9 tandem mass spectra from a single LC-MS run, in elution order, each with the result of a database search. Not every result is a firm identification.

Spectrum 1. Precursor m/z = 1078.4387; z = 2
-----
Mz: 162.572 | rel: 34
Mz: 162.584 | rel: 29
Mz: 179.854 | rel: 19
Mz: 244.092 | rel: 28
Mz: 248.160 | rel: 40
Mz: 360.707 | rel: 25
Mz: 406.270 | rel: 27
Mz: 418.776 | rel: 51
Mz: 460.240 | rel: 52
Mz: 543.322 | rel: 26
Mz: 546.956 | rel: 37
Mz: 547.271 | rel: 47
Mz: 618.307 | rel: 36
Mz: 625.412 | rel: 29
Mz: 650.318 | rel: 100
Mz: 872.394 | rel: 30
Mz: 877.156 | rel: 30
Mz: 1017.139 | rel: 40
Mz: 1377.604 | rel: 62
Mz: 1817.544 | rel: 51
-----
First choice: DQAGDYEC[Carbamidomethyl]GAENDIASPDTK
Estimated confidence: 90%
Peak labels: 244.092 = b2, 248.160 = y2, 460.240 = y4, 547.271 = y5, 618.307 = y6, 1377.604 = y13

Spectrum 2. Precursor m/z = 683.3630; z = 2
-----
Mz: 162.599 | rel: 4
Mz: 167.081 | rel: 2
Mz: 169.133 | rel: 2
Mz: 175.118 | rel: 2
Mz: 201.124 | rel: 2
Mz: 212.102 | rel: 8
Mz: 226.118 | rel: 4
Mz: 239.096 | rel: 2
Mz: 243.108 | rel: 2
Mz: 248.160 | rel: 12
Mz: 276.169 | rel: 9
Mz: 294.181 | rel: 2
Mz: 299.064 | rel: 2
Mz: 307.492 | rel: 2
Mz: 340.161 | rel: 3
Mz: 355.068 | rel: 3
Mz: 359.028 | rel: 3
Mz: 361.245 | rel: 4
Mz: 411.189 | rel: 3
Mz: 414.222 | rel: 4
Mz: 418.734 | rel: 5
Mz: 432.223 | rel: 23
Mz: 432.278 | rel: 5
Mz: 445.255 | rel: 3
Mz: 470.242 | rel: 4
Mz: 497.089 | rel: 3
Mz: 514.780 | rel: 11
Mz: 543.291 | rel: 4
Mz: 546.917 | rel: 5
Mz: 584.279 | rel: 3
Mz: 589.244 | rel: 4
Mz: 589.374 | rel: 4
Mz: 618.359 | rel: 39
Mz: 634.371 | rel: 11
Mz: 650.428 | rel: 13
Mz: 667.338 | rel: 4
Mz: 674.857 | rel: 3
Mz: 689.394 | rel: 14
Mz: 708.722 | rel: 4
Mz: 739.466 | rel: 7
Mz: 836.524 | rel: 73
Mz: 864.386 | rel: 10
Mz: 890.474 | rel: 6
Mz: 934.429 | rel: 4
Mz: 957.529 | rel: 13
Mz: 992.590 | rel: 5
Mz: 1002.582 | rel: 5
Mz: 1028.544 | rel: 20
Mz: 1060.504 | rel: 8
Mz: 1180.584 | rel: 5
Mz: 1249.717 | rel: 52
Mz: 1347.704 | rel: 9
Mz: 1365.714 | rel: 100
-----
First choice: KFSS[Phospho]PPPLAITK
Estimated confidence: 80%
Next best: KFS[Phospho]SPPPLAITK, probability 15%
The peaks do not settle the modification site.
Peak labels, taking the likeliest candidate: 248.160 = y2, 276.169 = b2, 361.245 = y3, 411.189 = b7^2+, 418.734 = b8-H3PO4^2+, 432.223 = b4-H3PO4, 432.278 = y4, 634.371 = p-H3PO4^2+, 674.857 = p-NH3^2+, 739.466 = y7, 836.524 = y8, 934.429 = b8, 992.590 = y10-H3PO4, 1365.714 = p

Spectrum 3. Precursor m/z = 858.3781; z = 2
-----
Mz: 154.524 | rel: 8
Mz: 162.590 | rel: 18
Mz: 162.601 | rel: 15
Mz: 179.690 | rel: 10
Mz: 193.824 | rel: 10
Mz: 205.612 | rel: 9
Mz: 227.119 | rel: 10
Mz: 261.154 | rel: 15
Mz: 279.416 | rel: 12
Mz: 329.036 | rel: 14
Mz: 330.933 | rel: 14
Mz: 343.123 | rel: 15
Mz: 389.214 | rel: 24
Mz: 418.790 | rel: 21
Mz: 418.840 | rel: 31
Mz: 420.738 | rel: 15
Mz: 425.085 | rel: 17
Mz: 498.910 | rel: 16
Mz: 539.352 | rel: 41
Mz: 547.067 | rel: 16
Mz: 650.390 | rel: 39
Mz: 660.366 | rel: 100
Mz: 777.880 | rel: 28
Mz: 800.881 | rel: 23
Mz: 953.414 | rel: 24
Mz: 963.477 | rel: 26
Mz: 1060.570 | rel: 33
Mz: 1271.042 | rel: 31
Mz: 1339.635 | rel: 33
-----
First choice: TDGS[Phospho]QSDTALGTLGAGGK
Estimated confidence: 45%
Next best: TDGSQS[Phospho]DTALGTLGAGGK, probability 20%; T[Phospho]DGSQSDTALGTLGAGGK, probability 15%
The peaks do not settle the modification site.
Peak labels, taking the likeliest candidate: 261.154 = y3, 343.123 = b4-H3PO4, 389.214 = y5, 660.366 = y8, 1060.570 = y12

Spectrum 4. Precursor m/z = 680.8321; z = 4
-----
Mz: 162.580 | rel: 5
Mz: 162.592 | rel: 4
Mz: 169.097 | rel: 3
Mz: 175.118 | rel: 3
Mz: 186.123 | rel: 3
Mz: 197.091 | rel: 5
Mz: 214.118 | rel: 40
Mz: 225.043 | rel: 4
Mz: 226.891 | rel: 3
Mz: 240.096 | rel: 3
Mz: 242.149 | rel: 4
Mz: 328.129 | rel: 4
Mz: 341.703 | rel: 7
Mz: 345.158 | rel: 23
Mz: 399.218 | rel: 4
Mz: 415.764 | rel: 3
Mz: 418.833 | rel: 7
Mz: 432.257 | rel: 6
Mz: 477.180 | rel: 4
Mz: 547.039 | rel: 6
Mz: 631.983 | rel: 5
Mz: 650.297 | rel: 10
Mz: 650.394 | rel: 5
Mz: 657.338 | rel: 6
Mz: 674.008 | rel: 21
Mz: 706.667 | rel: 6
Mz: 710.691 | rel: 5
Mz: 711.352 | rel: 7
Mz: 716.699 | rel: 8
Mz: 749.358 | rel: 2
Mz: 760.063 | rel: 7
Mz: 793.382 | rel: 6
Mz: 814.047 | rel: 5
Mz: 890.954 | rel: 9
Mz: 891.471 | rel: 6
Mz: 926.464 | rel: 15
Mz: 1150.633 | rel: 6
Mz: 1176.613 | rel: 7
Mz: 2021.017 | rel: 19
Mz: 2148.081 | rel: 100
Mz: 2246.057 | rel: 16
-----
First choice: VNMLQQQLSQEKS[Phospho]TVEDIHKER
Estimated confidence: 55%
Next best: VNMLQQQLSQEKST[Phospho]VEDIHKER, probability 20%; VNMLQQQLS[Phospho]QEKSTVEDIHKER, probability 15%
The peaks do not settle the modification site.
Peak labels, taking the likeliest candidate: 175.118 = y1, 186.123 = a2, 197.091 = b2-NH3, 214.118 = b2, 328.129 = b3-NH3, 341.703 = y5^2+, 345.158 = b3, 399.218 = y6^2+, 432.257 = y3, 711.352 = y11^2+, 890.954 = y15-H3PO4^2+, 926.464 = y7, 2246.057 = y18-NH3

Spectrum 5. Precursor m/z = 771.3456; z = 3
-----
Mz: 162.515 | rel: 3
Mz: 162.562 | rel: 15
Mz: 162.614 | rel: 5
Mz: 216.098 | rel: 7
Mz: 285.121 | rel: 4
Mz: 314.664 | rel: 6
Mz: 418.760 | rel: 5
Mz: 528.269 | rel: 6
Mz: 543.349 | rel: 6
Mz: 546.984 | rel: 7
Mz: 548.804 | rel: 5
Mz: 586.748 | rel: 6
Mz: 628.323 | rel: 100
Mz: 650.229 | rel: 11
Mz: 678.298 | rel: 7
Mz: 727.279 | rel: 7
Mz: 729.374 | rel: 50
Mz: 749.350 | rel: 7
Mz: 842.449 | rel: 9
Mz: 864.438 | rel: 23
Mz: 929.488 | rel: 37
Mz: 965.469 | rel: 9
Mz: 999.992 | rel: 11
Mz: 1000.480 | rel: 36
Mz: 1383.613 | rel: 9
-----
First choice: TNS[Phospho]SDSERSPELSLTPQMPR
Estimated confidence: 80%
Next best: TNSS[Phospho]DSERSPELSLTPQMPR, probability 5%
The peaks do not settle the modification site.
Peak labels, taking the likeliest candidate: 216.098 = b2, 285.121 = b3-H3PO4, 314.664 = y5^2+, 586.748 = b11-H3PO4^2+, 628.323 = y5, 727.279 = b13-NH3^2+, 729.374 = y6, 842.449 = y7, 864.438 = y15^2+, 929.488 = y8, 965.469 = y17^2+, 999.992 = y18-H3PO4^2+

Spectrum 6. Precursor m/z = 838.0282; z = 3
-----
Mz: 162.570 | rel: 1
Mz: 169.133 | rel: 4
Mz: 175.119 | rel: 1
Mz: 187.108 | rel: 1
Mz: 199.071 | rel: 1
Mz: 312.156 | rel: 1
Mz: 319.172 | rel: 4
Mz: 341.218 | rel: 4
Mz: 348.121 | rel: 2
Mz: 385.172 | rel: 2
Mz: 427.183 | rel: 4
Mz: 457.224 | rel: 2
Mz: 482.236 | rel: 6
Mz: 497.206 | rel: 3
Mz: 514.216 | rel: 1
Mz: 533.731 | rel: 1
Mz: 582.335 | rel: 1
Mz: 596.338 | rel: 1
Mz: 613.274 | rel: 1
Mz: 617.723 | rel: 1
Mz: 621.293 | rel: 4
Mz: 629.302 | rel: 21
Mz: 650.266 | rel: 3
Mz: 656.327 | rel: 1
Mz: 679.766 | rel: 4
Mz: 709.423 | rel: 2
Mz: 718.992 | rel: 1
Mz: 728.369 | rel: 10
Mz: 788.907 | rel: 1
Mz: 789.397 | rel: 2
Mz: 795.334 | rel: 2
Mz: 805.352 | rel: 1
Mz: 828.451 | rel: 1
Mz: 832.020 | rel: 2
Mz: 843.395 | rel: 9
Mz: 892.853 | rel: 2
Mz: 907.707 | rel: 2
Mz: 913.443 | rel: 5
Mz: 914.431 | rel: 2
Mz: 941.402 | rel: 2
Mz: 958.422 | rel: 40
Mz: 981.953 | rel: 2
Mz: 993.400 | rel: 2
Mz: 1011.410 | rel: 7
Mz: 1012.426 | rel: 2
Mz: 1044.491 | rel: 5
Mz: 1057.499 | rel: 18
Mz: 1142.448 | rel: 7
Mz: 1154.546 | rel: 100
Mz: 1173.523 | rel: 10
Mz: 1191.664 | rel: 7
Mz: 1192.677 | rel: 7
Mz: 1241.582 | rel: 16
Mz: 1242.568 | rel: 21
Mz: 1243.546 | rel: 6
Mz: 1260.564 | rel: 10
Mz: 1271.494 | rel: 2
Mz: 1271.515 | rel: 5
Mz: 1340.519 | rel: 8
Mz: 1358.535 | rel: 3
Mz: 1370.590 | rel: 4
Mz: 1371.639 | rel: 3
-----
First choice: RKS[Phospho]IDDSEMESPVDDVFYSGR
Estimated confidence: 98%
Peak labels: 175.119 = y1, 312.156 = int. PVD, 319.172 = y3, 348.121 = int. SEM, 427.183 = int. PVDD, 457.224 = b8-H3PO4^2+, 482.236 = y4, 497.206 = b8-H2O^2+, 582.335 = b5-H3PO4, 621.293 = y11^2+, 629.302 = y5, 679.766 = b11^2+, 728.369 = y6, 795.334 = b6, 832.020 = p-H2O^3+, 843.395 = y7, 892.853 = b15^2+, 913.443 = b8-H3PO4, 941.402 = y8-NH3, 958.422 = y8, 993.400 = b8-H2O, 1011.410 = b8, 1057.499 = y9, 1142.448 = b9, 1154.546 = y10, 1173.523 = b10-H3PO4, 1241.582 = y11, 1271.494 = b10, 1340.519 = b11-H2O, 1358.535 = b11

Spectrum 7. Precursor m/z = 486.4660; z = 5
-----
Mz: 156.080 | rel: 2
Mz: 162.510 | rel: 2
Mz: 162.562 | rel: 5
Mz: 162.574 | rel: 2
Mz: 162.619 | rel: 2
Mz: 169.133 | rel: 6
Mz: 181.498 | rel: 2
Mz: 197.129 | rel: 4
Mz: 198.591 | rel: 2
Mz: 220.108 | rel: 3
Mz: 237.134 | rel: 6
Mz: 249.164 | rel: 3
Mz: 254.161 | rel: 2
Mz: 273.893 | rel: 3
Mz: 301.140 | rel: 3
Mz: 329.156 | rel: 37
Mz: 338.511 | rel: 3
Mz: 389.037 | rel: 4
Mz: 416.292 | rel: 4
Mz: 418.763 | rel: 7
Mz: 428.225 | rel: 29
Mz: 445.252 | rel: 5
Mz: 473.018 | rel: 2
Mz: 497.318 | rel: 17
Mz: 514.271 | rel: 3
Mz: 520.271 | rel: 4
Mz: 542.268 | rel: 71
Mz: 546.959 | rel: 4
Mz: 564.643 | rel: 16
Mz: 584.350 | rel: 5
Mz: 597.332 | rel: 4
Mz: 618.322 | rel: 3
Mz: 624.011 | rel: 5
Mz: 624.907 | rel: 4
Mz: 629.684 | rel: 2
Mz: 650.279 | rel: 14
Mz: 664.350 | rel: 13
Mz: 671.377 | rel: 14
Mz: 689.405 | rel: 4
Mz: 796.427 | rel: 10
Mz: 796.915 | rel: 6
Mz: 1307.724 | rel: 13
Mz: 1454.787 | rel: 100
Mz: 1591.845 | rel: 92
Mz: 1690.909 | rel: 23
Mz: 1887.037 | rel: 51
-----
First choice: RGDVNPVVHFFRSFVSSPRPK
Estimated confidence: 99%
Peak labels: 169.133 = int. PV-CO, 197.129 = int. PV, 237.134 = int. VH, 249.164 = y4^2+, 254.161 = int. PR, 329.156 = b3, 428.225 = b4, 497.318 = y4, 514.271 = a5, 542.268 = b5, 584.350 = y5, 597.332 = y15^3+, 629.684 = y16^3+, 671.377 = y6, 796.427 = y13^2+, 1307.724 = y11, 1454.787 = y12, 1591.845 = y13, 1690.909 = y14, 1887.037 = y16

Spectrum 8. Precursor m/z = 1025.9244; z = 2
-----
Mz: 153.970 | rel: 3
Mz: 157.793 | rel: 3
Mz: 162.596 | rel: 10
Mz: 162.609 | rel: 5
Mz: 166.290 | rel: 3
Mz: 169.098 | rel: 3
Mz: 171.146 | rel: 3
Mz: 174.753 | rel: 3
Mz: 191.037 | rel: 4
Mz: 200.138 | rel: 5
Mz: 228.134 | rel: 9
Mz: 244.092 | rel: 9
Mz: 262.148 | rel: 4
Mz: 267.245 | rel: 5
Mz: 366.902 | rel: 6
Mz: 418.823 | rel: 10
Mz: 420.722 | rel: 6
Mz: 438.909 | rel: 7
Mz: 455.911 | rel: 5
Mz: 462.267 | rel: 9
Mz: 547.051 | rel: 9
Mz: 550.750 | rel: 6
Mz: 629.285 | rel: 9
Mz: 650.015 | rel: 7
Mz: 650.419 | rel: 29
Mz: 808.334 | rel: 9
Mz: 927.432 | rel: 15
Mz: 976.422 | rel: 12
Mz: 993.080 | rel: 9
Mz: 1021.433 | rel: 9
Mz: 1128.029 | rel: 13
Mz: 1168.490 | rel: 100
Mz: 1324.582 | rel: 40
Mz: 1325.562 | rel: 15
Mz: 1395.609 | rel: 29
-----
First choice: NLNESAGVFS[Phospho]MDEDSLSR
Estimated confidence: 85%
Peak labels: 200.138 = a2, 228.134 = b2, 244.092 = int. NE, 262.148 = y2, 462.267 = y4, 629.285 = b6, 1021.433 = y9-H3PO4, 1168.490 = y10-H3PO4, 1324.582 = y12-H3PO4, 1395.609 = y13-H3PO4

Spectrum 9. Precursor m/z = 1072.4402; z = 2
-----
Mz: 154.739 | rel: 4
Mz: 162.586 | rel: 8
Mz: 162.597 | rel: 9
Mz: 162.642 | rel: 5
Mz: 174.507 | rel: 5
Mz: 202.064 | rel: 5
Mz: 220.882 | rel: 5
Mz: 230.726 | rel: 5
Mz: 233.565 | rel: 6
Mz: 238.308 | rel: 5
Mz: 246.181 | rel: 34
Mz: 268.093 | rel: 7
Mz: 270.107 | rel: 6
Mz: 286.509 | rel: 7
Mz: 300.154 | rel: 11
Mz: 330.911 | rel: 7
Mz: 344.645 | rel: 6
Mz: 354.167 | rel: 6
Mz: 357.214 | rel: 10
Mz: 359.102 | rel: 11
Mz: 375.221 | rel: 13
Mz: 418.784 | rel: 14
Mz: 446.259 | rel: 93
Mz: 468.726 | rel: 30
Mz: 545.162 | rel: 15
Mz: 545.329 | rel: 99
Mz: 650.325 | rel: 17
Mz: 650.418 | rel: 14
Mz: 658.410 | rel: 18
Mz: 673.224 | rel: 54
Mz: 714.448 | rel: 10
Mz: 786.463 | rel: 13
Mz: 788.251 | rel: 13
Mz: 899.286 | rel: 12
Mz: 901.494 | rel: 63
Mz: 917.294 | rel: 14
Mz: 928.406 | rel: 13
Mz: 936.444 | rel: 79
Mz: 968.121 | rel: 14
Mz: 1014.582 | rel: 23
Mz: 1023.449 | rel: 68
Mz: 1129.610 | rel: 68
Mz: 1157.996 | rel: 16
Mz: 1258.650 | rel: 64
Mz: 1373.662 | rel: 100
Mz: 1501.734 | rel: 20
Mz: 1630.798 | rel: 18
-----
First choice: ADS[Phospho]C[Carbamidomethyl]EQDEDIDQIVAEVK
Estimated confidence: 99%
Peak labels: 246.181 = y2, 300.154 = int. VAE, 357.214 = y3-H2O, 375.221 = y3, 446.259 = y4, 545.162 = b5-H3PO4, 545.329 = y5, 658.410 = y6, 673.224 = b6-H3PO4, 786.463 = y7, 788.251 = b7-H3PO4, 901.494 = y8, 917.294 = b8-H3PO4, 1014.582 = y9, 1023.449 = p-H3PO4^2+, 1129.610 = y10, 1258.650 = y11, 1373.662 = y12, 1501.734 = y13, 1630.798 = y14

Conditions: The sample under study is from Carassius carassius. Recorded for this sample: material: brain; extract: phosphopeptides (TiO2 enrichment). Protease: trypsin. Mass spectrometer used: Q Exactive.